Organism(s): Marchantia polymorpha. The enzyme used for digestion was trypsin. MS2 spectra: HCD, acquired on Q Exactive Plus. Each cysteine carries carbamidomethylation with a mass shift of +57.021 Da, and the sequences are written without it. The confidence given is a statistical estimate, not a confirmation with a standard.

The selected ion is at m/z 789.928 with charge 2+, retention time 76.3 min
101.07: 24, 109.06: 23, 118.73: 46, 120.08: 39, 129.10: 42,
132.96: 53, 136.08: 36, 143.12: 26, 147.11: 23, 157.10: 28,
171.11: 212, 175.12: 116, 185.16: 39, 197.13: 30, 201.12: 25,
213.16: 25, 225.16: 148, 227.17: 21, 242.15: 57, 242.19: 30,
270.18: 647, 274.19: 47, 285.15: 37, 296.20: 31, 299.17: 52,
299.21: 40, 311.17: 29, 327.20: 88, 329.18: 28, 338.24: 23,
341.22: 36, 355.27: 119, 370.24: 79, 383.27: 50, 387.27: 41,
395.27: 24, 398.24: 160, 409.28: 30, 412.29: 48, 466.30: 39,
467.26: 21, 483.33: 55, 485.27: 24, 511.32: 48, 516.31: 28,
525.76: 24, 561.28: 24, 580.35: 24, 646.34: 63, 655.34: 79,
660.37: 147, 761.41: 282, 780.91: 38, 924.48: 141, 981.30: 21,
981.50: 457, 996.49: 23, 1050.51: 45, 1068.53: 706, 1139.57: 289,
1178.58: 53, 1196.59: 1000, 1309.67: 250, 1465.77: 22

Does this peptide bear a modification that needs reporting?
No, nothing to report.

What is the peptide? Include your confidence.
* IGVLGASGYTGSEIVR (confidence 99%)

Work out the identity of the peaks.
{"y1": 175.12, "y2": 274.19, "y3": 387.27, "y4": 516.31, "y6": 660.37, "y7": 761.41, "y8": 924.48, "y9": 981.50, "y10": 1068.53, "y11": 1139.57, "y12": 1196.59, "y13": 1309.67, "y13^2": 655.34, "y15": 1465.77, "b2": 171.11, "b3": 270.18, "b4": 383.27, "b6": 511.32, "y3-NH3": 370.24, "y10-H2O": 1050.51, "y10-H2O^2": 525.76, "y11-H2O^2": 561.28, "y12-H2O": 1178.58, "y13-H2O^2": 646.34, "b7-H2O": 580.35, "a2": 143.12, "a3": 242.19, "a4": 355.27, "a6": 483.33, "internal-GV-CO": 129.10, "internal-GV": 157.10, "internal-VL-CO": 185.16, "internal-VL": 213.16, "internal-LGA": 242.15, "internal-GVLG": 327.20, "internal-LGAS": 329.18, "internal-VLGA": 341.22, "immonium Y": 136.08}

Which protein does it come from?
Semialdehyde dehydrogenase NAD-binding domain-containing protein (AXG93_2145s1490, A0A176VYJ3), residues 451 to 466 (other genes whose proteins hold it: 1).

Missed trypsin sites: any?
It has none.

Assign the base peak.
The m/z 1196.59 peak is y12, meaning the last 12 residues (GASGYTGSEIVR), charge 1+.